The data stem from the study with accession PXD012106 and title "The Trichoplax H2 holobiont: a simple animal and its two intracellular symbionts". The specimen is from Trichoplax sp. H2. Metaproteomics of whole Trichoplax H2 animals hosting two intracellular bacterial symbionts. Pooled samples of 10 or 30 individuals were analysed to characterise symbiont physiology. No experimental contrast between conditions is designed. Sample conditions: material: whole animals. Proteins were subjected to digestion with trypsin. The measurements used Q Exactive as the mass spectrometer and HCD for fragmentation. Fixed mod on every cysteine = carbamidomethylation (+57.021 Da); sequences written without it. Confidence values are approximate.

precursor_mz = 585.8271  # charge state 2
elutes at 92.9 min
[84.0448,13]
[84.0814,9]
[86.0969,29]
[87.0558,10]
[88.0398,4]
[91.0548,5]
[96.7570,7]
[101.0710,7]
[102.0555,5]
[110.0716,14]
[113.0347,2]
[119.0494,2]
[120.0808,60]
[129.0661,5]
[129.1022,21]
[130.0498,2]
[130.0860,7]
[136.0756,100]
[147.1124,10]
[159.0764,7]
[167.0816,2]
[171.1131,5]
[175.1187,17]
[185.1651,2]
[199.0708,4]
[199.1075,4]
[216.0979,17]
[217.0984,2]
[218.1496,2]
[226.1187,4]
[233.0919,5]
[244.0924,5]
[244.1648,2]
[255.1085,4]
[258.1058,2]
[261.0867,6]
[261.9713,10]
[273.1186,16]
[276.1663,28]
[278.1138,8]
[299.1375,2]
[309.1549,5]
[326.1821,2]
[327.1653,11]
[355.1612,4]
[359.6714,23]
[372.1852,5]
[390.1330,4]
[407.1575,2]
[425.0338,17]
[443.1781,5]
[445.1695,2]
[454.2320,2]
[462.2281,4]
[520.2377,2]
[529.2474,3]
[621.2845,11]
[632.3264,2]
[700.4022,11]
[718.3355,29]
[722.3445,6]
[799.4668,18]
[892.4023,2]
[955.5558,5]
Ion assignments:
84.08,imm K-NH3
86.10,imm L/I
87.06,imm N
129.10,y1-H2O
130.09,y1-NH3
147.11,y1
199.07,b2-NH3
216.10,b2
218.15,y2
255.11,b3-H2O
273.12,b3
355.16,b4-NH3
372.19,b4
454.23,b5-NH3
700.40,y7
799.47,y8
955.56,y10
What it could be:
  TNGVVIPNASAK - high, 99%
Modifications: none
Formula: C50H87N15O17
Calculated mass: 1169.6404 Da
Error: -0.7 ppm
Intensity explained: 27%
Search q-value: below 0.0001
Neutral mass: 1169.640 Da